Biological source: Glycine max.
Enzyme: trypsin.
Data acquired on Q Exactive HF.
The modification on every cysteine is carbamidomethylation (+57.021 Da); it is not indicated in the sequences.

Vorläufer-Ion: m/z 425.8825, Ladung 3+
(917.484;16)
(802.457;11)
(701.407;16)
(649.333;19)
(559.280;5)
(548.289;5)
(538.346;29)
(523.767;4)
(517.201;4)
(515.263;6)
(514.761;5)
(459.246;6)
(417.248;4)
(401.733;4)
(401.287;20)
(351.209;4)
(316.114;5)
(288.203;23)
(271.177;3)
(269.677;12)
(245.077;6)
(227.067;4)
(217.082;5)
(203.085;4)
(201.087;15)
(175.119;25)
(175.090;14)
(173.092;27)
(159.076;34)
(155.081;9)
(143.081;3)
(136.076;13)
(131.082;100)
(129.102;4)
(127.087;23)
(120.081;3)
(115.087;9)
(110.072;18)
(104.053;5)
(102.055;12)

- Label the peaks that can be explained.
  175.119 is y1 | 288.203 is y2 | 401.287 is y3 | 538.346 is y4 | 269.677 is y4(2+) | 701.407 is y5 | 351.209 is y5(2+) | 802.457 is y6 | 401.733 is y6(2+) | 917.484 is y7 | 459.246 is y7(2+) | 523.767 is y8(2+) | 559.280 is y9(2+) | 159.076 is b2 | 271.177 is y2-NH3 | 514.761 is y8-H2O(2+) | 131.082 is a2 | 115.087 is int. AA-CO | 143.081 is int. AA | 173.092 is int. AE-CO | 201.087 is int. AE | 217.082 is int. DT | 227.067 is int. ED-H2O | 245.077 is int. ED | 316.114 is int. AED | 515.263 is int. TYHI | 517.201 is int. DTYH | 102.055 is imm(E) | 110.072 is imm(H) | 136.076 is imm(Y)

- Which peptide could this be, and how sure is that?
  SAAEDTYHIIR (confident)